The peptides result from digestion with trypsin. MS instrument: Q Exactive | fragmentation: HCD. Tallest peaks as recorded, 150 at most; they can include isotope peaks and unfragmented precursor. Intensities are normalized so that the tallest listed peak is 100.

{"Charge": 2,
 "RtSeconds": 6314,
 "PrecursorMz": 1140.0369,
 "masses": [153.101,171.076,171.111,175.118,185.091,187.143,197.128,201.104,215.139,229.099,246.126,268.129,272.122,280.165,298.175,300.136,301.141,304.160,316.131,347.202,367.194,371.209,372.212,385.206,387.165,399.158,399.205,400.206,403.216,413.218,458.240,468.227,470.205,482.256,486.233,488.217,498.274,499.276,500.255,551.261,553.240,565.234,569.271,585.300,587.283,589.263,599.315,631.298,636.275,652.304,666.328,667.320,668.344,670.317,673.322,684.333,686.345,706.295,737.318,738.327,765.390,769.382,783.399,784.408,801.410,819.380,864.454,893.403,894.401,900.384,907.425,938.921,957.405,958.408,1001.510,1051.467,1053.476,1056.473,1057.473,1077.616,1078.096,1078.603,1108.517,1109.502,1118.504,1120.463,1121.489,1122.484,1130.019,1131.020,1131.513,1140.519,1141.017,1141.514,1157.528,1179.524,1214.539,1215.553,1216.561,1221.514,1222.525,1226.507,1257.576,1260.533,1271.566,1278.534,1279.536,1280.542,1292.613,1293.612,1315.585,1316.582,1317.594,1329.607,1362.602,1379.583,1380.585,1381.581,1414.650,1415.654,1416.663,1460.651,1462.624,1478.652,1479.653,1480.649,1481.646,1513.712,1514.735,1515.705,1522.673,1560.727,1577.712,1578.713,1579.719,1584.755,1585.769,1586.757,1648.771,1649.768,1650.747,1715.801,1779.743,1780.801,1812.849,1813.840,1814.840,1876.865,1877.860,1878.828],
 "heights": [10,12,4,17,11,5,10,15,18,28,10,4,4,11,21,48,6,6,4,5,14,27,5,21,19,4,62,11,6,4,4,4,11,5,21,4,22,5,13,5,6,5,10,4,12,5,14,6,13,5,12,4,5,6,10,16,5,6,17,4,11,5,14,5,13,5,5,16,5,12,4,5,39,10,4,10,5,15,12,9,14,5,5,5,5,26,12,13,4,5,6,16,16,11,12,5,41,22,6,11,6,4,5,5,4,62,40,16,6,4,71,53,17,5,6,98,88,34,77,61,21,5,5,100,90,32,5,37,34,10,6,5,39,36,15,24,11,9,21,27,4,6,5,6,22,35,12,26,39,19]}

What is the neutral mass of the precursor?
2278.059 Da, from (m/z − 1.00728) × 2.

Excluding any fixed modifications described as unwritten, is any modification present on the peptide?
Yes; oxidation on M19.

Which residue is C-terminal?
Arginine (R)

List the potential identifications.
LTTSPMAVVTGTYGYTANM(ox)ER
Estimated confidence: 0.99

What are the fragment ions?
175.118: y1, 304.160: y2, 565.234: y4, 636.275: y5, 737.318: y6, 900.384: y7, 957.405: y8, 1120.463: y9, 1221.514: y10, 1278.534: y11, 1379.583: y12, 1478.652: y13, 1577.712: y14, 1648.771: y15, 1876.865: y17, 938.921: y17²⁺, 215.139: b2, 403.216: b4, 801.410: b8, 673.322: y6-CH4SO, 893.403: y8-CH4SO, 1056.473: y9-CH4SO, 1214.539: y11-CH4SO, 1260.533: y11-H2O, 1315.585: y12-CH4SO, 1414.650: y13-CH4SO, 1460.651: y13-H2O, 1513.712: y14-CH4SO, 1584.755: y15-CH4SO, 1715.801: y16-CH4SO, 1812.849: y17-CH4SO, 197.128: b2-H2O, 298.175: b3-H2O, 385.206: b4-H2O, 482.256: b5-H2O, 684.333: b7-H2O, 783.399: b8-H2O, 187.143: a2, 1131.020: precursor-H2O²⁺, 300.136: internal PMA, 316.131: internal SPM, 387.165: internal SPMA, 399.205: internal PMAV, 498.274: internal PMAVV, 599.315: internal PMAVVT, 301.141: internal PMA iso1, 400.206: internal PMAV iso1, 499.276: internal PMAVV iso1, 738.327: y6 iso1, 784.408: b8-H2O iso1, 894.401: y8-CH4SO iso1, 958.408: y8 iso1, 1057.473: y9-CH4SO iso1, 1131.513: precursor-H2O²⁺ iso1, 1222.525: y10 iso1, 1279.536: y11 iso1, 1280.542: y11 iso2, 1316.582: y12-CH4SO iso1, 1317.594: y12-CH4SO iso2, 1380.585: y12 iso1, 1381.581: y12 iso2, 1415.654: y13-CH4SO iso1, 1416.663: y13-CH4SO iso2, 1479.653: y13 iso1, 1480.649: y13 iso2, 1481.646: y13 iso3, 1578.713: y14 iso1, 1579.719: y14 iso2, 1585.769: y15-CH4SO iso1, 1649.768: y15 iso1, 1813.840: y17-CH4SO iso1, 1814.840: y17-CH4SO iso2, 1877.860: y17 iso1

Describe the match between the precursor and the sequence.
Expected m/z 1140.0378; deviation -0.8 ppm.

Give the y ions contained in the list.
y1, y2, y4, y5, y6, y7, y8, y9, y10, y11, y12, y13, y14, y15 and y17.

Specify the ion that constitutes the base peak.
m/z 1478.652 = y13; the last 13 residues (VTGTYGYTANMER), charge 1+.

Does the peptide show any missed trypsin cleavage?
No site was missed.